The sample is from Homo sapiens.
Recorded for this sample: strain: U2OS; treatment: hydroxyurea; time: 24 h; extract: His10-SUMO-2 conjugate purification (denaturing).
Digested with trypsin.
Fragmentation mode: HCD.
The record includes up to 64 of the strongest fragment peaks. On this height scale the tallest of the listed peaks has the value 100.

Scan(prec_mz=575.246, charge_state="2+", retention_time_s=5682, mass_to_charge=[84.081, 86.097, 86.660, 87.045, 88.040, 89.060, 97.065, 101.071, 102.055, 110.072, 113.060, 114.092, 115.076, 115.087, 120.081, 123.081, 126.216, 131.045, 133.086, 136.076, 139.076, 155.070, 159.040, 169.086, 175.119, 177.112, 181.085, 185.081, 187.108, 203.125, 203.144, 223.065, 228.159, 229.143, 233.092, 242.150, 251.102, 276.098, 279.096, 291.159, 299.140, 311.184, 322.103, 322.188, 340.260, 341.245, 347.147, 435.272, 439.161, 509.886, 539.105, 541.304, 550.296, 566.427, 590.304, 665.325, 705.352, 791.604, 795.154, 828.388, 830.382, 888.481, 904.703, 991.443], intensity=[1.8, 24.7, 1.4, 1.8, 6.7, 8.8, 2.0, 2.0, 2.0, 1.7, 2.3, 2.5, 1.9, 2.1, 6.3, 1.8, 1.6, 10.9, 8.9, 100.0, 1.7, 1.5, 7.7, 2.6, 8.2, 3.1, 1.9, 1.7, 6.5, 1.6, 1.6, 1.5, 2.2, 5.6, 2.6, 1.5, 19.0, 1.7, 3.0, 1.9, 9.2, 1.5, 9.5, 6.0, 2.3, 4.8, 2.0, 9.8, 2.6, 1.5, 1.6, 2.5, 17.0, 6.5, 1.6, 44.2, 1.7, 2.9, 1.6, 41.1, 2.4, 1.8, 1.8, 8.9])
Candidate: (+43.01)-DYYDDLFR, probability 0.99
PTMs: carbamylation on the N-terminus; Formula: C52H68N12O18; Intensity explained: 71%; Bonds covered: 7 of 7; Species: Homo sapiens; Residues the ladder does not order: none
Matched peaks: {"y1": 175.12, "y2": 322.19, "y3": 435.27, "y4": 550.30, "y5": 665.33, "y6": 828.39, "y7": 991.44, "b1": 159.04, "b2": 322.10, "a1": 131.05, "YD-CO internal": 251.10, "YD internal": 279.10, "immonium L/I": 86.10, "immonium D": 88.04, "immonium F": 120.08, "immonium Y": 136.08}